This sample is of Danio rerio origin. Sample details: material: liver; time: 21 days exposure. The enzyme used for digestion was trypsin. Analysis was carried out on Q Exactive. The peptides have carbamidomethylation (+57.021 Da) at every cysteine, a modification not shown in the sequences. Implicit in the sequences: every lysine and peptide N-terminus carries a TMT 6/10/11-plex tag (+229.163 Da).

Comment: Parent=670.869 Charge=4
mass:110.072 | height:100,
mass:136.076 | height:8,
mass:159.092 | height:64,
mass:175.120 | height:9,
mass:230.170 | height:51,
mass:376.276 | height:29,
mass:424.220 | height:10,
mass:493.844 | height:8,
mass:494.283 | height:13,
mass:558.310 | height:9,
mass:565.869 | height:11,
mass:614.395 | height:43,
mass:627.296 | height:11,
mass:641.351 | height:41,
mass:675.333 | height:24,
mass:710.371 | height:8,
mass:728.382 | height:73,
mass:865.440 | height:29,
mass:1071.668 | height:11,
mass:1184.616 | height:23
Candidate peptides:
1. TYFSHWSDLSPGSGPVKK 99%
PTMs: only the fixed ones; Theoretical neutral mass: 2679.4629 Da; Bonds covered: 9 of 17; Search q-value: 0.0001; Protein match: Hemoglobin subunit alpha (si:ch211-5k11.8, Q6ZM17); Precursor neutral mass: 2679.447 Da; Residues whose order the peaks leave open: T1-Y2, W6-D8, L9-S10, G12-S13, G14-K17
Fragment matches: {"110.072": "immonium H", "136.076": "immonium Y", "159.092": "immonium W", "230.170": "cleaved tag", "376.276": "y(1)", "424.220": "b(5)-H2O++", "493.844": "y(5)++", "494.283": "b(2)", "565.869": "y(7)++", "614.395": "y(8)++", "627.296": "b(8)++", "641.351": "b(3)", "710.371": "b(4)-H2O", "728.382": "b(4)", "865.440": "b(5)"}